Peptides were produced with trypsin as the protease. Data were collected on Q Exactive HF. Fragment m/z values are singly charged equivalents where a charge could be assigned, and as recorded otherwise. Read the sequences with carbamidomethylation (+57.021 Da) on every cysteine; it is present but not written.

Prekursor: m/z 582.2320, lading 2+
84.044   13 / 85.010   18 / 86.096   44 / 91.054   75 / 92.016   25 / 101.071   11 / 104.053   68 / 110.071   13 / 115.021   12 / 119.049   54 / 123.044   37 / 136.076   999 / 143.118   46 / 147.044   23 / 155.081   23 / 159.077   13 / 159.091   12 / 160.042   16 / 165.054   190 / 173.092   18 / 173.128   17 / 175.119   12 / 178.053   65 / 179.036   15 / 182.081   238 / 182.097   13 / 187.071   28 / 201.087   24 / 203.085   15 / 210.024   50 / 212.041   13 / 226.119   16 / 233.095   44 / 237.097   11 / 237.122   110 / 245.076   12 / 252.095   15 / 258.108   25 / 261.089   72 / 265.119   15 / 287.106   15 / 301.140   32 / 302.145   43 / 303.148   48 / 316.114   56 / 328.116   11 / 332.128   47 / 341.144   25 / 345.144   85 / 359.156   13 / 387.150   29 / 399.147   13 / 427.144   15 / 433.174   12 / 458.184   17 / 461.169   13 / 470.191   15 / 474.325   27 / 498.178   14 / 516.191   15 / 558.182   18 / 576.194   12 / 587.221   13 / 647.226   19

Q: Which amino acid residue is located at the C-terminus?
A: The residue is tyrosine (Y).

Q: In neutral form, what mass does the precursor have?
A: Evaluating 2 × (m/z − 1.00728) gives 1162.449 Da.

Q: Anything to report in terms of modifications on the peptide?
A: No reportable modification.

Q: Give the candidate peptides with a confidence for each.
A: MEAEDAATYY
Posterior probability: 0.99

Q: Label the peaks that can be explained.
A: Y immonium 136.076; y1 182.081; internal-TY-CO 237.122; y2 345.144; b2 261.089; M immonium 104.053; internal-AED 316.114; b3 332.128; a2 233.095; internal-AEDA 387.150; internal-DA 187.071; internal-DAA 258.108; internal-EA 201.087; internal-AT-H2O 155.081; b6 647.226; internal-AT 173.092; b5-H2O 558.182; internal-TY 265.119; E-H2O immonium 84.044; b4 461.169; internal-DA-CO 159.077; internal-DAAT 359.156; b5 576.194; a4 433.174; internal-ED 245.076

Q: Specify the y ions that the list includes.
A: y1 and y2.

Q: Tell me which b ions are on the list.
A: b2, b3, b4, b5 and b6.

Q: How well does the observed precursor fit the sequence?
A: theoretical_mz=582.2317; error=+0.5 ppm.

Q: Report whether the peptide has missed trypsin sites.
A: Count: 0.